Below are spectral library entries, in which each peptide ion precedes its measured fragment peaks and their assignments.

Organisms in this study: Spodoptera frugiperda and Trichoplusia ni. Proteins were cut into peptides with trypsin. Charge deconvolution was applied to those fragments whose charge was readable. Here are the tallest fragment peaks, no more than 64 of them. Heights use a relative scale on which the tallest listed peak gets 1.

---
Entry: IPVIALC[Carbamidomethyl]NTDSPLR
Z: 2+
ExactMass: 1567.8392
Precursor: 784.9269
ions:
- [120.081, 0.084]
- [127.823, 0.015]
- [129.103, 0.024]
- [130.086, 0.017]
- [130.491, 0.015]
- [135.341, 0.019]
- [147.112, 0.028]
- [147.388, 0.037]
- [147.399, 0.076]
- [147.420, 0.040]
- [158.060, 0.017]
- [169.134, 0.173, "int PV-CO"]
- [175.119, 0.081, "y1"]
- [178.234, 0.121]
- [183.149, 0.096, "a2"]
- [185.165, 0.078, "int VI-CO"]
- [191.118, 0.022]
- [197.128, 0.260, "int PV"]
- [211.144, 0.223, "b2"]
- [213.158, 0.028, "int VI"]
- [215.138, 0.030]
- [281.739, 0.023]
- [310.213, 0.402, "b3"]
- [353.253, 0.028]
- [381.249, 0.174, "int PVIA"]
- [395.301, 0.041, "a4"]
- [423.296, 0.083, "b4"]
- [441.018, 0.023]
- [472.290, 0.257, "y4"]
- [494.334, 0.050, "b5"]
- [586.286, 0.032]
- [587.317, 0.035, "y5"]
- [604.449, 0.024]
- [742.345, 0.036]
- [802.414, 0.142, "y7"]
- [885.974, 0.032]
- [918.430, 0.024]
- [962.439, 0.543, "y8"]
- [1032.492, 0.075]
- [1042.045, 0.043]
- [1075.519, 0.638, "y9"]
- [1146.558, 1.000, "y10"]
- [1242.625, 0.033, "y11-NH3"]
- [1259.646, 0.756, "y11"]
- [1320.691, 0.050]
- [1358.720, 0.280, "y12"]
- [1455.770, 0.201, "y13"]
Certainty: almost certain, 99%

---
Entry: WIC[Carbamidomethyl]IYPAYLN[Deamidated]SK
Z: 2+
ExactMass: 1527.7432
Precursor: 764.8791
ions:
- [120.081, 0.039]
- [121.189, 0.021]
- [129.102, 0.041, "y1-H2O"]
- [130.066, 0.050]
- [133.043, 0.050, "C(cam) immonium"]
- [136.076, 0.044, "Y immonium"]
- [141.102, 0.030, "int PA-CO"]
- [147.112, 0.041, "y1"]
- [159.092, 0.291, "W immonium"]
- [169.097, 0.052, "int PA"]
- [170.060, 0.053]
- [178.237, 0.128]
- [187.087, 0.123]
- [200.143, 0.053]
- [227.155, 0.065]
- [234.145, 0.235, "y2"]
- [239.031, 0.032]
- [246.127, 0.336, "int IC[Carbamidomethyl]-CO"]
- [255.150, 0.295]
- [272.176, 1.000, "a2"]
- [274.122, 0.240, "int IC[Carbamidomethyl]"]
- [283.146, 0.034]
- [300.171, 0.191, "b2"]
- [310.639, 0.028]
- [332.161, 0.235, "int YPA"]
- [349.131, 0.042]
- [349.172, 0.306, "y3"]
- [352.167, 0.049]
- [369.192, 0.060]
- [387.205, 0.031, "int IC[Carbamidomethyl]I"]
- [437.185, 0.046, "int C[Carbamidomethyl]IY"]
- [445.246, 0.062, "int IYPA"]
- [460.201, 0.278, "b3"]
- [462.260, 0.071, "y4"]
- [560.269, 0.336, "int PAYLN[Deamidated]"]
- [580.315, 0.040]
- [625.321, 0.130, "y5"]
- [647.303, 0.040, "int PAYLN[Deamidated]S"]
- [696.354, 0.040, "y6"]
- [723.334, 0.137]
- [775.396, 0.048, "y7-H2O"]
- [793.408, 0.777, "y7"]
- [795.499, 0.157]
- [837.482, 0.035]
- [896.554, 0.044]
- [938.457, 0.039, "y8-H2O"]
- [955.513, 0.047]
- [956.472, 0.548, "y8"]
- [996.441, 0.049]
- [1025.574, 0.036]
- [1069.560, 0.059, "y9"]
- [1229.588, 0.416, "y10"]
- [1342.682, 0.037, "y11"]
Certainty: almost certain, 99%

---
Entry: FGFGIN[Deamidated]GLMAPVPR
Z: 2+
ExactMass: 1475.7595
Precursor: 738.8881
ions:
- [120.081, 0.280, "F immonium"]
- [129.102, 0.011]
- [136.076, 0.013]
- [143.118, 0.034]
- [169.132, 0.011]
- [177.102, 0.034, "a2"]
- [185.091, 0.018]
- [187.071, 0.018]
- [205.097, 0.098, "b2"]
- [227.102, 0.012]
- [233.164, 0.053]
- [255.145, 0.045, "y2-NH3"]
- [262.118, 0.064, "int GFG"]
- [272.172, 0.055, "y2"]
- [273.160, 0.038]
- [275.221, 0.011]
- [300.156, 0.011]
- [301.187, 0.050]
- [307.145, 0.016]
- [314.119, 0.017]
- [347.207, 0.020]
- [352.166, 0.012, "b3"]
- [364.164, 0.019]
- [371.139, 0.016]
- [375.202, 0.016, "int GFGI"]
- [378.178, 0.011]
- [381.194, 0.036, "a4"]
- [409.187, 0.082, "b4"]
- [420.230, 0.020]
- [427.219, 0.017]
- [428.416, 0.011]
- [447.195, 0.013]
- [468.293, 0.129, "y4"]
- [470.188, 0.013]
- [488.227, 0.011]
- [494.276, 0.077]
- [539.329, 0.118, "y5"]
- [564.246, 0.033]
- [613.262, 0.016]
- [618.312, 0.010]
- [619.535, 0.011]
- [670.375, 0.168, "y6"]
- [677.331, 0.039]
- [760.298, 0.014]
- [783.457, 0.058, "y7"]
- [790.412, 0.020]
- [840.476, 0.245, "y8"]
- [873.445, 0.037]
- [919.459, 0.041]
- [920.451, 0.033]
- [937.488, 0.014]
- [938.477, 0.020, "y9-NH3"]
- [955.505, 1.000, "y9"]
- [1032.547, 0.031]
- [1068.585, 0.135, "y10"]
- [1107.608, 0.021]
- [1119.574, 0.083]
- [1125.612, 0.179, "y11"]
- [1216.619, 0.126]
- [1272.674, 0.019, "y12"]
Certainty: almost certain, 99%

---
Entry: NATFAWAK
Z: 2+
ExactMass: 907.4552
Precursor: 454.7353
ions:
- [120.081, 0.198, "F immonium"]
- [126.055, 0.057]
- [129.103, 0.246, "y1-H2O"]
- [130.066, 0.123]
- [130.086, 0.128, "y1-NH3"]
- [132.081, 0.145]
- [141.066, 0.343]
- [147.113, 0.259, "y1"]
- [154.050, 0.062]
- [158.093, 0.996, "a2"]
- [159.092, 0.807, "W immonium"]
- [166.114, 0.116]
- [169.061, 0.063, "b2-NH3"]
- [170.060, 0.482]
- [175.090, 0.136]
- [175.119, 0.220]
- [178.236, 0.089]
- [186.088, 0.413, "b2"]
- [187.087, 0.113]
- [189.088, 0.375]
- [200.142, 0.125]
- [207.113, 0.066]
- [215.138, 0.055]
- [217.082, 0.230]
- [218.151, 0.418, "y2"]
- [221.129, 0.111, "int TF-CO"]
- [230.127, 0.112, "int AW-CO"]
- [243.135, 0.051]
- [249.124, 0.147, "int TF"]
- [253.082, 0.141]
- [255.151, 0.196]
- [258.123, 0.174, "int AW"]
- [269.125, 0.058, "b3-H2O"]
- [272.176, 0.211]
- [302.152, 0.112, "int ATF-H2O"]
- [320.160, 0.343, "int ATF"]
- [330.145, 0.060]
- [331.223, 0.180]
- [338.182, 0.064]
- [404.231, 0.629, "y3"]
- [405.186, 0.060]
- [437.709, 0.178]
- [451.267, 0.220]
- [467.230, 0.064]
- [475.189, 0.096]
- [475.265, 0.704, "y4"]
- [564.349, 0.254]
- [576.288, 0.049]
- [593.316, 0.307]
- [622.337, 0.885, "y5"]
- [693.394, 0.536]
- [706.416, 0.050]
- [723.382, 1.000, "y6"]
- [777.451, 0.049]
- [786.395, 0.190]
- [788.379, 0.166]
- [794.417, 0.145, "y7"]
- [795.434, 0.055]
- [804.406, 0.485]
- [805.400, 0.268]
- [916.434, 0.094]
- [1044.483, 0.167]
- [1062.500, 0.332]
- [1175.586, 0.244]
Certainty: almost certain, 99%

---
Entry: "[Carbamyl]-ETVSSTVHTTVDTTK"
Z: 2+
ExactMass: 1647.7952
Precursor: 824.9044
ions:
- [129.102, 0.016, "y1-H2O"]
- [131.232, 0.014]
- [140.974, 0.014]
- [147.113, 0.027, "y1"]
- [151.067, 0.013]
- [152.670, 0.016]
- [173.055, 0.080, "b1"]
- [176.041, 0.017]
- [178.211, 0.097]
- [197.552, 0.017]
- [245.558, 0.016]
- [256.092, 0.094, "b2-H2O"]
- [274.103, 0.138, "b2"]
- [303.176, 0.094]
- [349.210, 0.029, "y3"]
- [355.160, 0.091, "b3-H2O"]
- [373.170, 0.040, "b3"]
- [437.198, 0.065]
- [460.207, 0.045, "b4"]
- [564.289, 0.033]
- [581.685, 0.022]
- [595.309, 0.025, "y11^2"]
- [610.296, 0.132]
- [635.324, 0.030]
- [664.348, 0.042, "y6"]
- [696.305, 0.085]
- [707.312, 0.365]
- [709.435, 0.032]
- [725.323, 1.000]
- [738.884, 0.032, "y14^2"]
- [765.395, 0.117, "y7"]
- [793.324, 0.029]
- [794.385, 0.037]
- [803.405, 0.030]
- [884.431, 0.021, "y8-H2O"]
- [898.388, 0.024]
- [902.450, 0.147, "y8"]
- [903.472, 0.032]
- [1001.526, 0.043, "y9"]
- [1102.580, 0.036, "y10"]
- [1111.498, 0.022]
- [1189.601, 0.087, "y11"]
- [1258.609, 0.030, "y12-H2O"]
- [1276.631, 0.067]
- [1276.644, 0.318, "y12"]
- [1376.752, 0.027]
- [1571.508, 0.022]
- [1583.648, 0.143]
Certainty: highly likely, 90%